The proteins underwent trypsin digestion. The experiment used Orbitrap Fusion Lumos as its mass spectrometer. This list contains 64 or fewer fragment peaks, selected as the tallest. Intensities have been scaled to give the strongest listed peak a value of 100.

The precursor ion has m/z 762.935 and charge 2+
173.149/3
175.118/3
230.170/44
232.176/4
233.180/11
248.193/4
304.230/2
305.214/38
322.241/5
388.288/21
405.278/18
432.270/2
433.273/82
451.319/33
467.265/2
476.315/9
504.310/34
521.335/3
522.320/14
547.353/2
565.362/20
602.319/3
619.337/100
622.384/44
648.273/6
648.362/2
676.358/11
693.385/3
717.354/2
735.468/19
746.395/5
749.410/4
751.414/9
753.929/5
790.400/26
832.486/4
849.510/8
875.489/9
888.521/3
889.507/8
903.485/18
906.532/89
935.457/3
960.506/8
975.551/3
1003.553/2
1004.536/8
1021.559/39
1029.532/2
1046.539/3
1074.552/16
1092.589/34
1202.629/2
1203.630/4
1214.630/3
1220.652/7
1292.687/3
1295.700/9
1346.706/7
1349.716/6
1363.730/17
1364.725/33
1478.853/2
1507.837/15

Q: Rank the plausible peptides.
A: [+304.2071]-QAN[+0.9840]GNLGNK[+304.2071]
Assignment confidence: almost certain

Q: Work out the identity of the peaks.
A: 451.319 = y1+ +K[+304.2071], 565.362 = y2+ +N, 622.384 = y3+ +G, 735.468 = y4+ +L, 849.510 = y5+ +N, 906.532 = y6+ +G, 1021.559 = y7+ +N[+0.9840], 1092.589 = y8+ +A, 433.273 = b1+ +[+304.2071]-Q, 504.310 = b2+ +A, 619.337 = b3+ +N[+0.9840], 676.358 = b4+ +G, 790.400 = b5+ +N, 903.485 = b6+ +L, 960.506 = b7+ +G, 1074.552 = b8+ +N, 547.353 = y2-H2O+, 832.486 = y5-NH3+, 889.507 = y6-NH3+, 1004.536 = y7-NH3+, 405.278 = a1+, 476.315 = a2+, 648.362 = a4+, 875.489 = a6+, 753.929 = parent-H2O++, 305.214 = whole tag

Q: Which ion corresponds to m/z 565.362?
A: Assignment for m/z 565.362: y2+, i.e. the last 2 residues (NK), charge 1+.

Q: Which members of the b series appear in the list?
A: b1, b2, b3, b4, b5, b6, b7 and b8.